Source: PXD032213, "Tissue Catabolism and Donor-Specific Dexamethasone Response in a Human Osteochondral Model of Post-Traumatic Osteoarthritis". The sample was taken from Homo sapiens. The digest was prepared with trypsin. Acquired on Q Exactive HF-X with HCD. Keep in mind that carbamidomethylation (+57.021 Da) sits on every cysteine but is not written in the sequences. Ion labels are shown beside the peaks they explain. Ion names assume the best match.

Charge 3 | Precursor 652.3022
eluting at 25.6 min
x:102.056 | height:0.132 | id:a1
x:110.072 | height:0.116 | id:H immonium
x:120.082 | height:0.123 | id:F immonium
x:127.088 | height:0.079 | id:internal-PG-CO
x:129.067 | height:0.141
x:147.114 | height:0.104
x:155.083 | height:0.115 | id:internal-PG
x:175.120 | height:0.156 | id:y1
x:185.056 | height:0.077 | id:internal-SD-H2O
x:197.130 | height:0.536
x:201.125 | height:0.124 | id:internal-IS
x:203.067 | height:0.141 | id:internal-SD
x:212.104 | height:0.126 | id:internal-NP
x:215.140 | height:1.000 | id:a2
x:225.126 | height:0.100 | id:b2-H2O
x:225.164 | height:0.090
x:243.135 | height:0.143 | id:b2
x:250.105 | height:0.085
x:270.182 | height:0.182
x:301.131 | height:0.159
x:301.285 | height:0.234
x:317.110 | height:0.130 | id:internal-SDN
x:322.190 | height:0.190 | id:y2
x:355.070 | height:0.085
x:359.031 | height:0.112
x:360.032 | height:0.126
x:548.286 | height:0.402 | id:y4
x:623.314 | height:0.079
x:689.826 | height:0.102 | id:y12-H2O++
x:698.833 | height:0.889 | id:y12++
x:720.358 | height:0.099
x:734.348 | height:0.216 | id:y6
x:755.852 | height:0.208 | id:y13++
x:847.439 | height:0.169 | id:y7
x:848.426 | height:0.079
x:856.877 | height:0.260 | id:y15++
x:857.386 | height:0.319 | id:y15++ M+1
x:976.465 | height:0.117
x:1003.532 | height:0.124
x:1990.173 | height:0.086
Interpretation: EISDNPGEHELGEPEFR
P(correct): 99%
Other candidates: none
PTMs: none
Molecular formula: C83H123N23O32
Calculated monoisotopic mass: 1953.8704 Da
Precursor error: +7.3 ppm
Explained intensity: 69%
Cleavages seen: 8 of 16
From protein: Adipocyte enhancer-binding protein 1 (AEBP1, Q8IUX7)
Precursor neutral mass: 1953.885 Da
Cleavage: one end was not made by the enzyme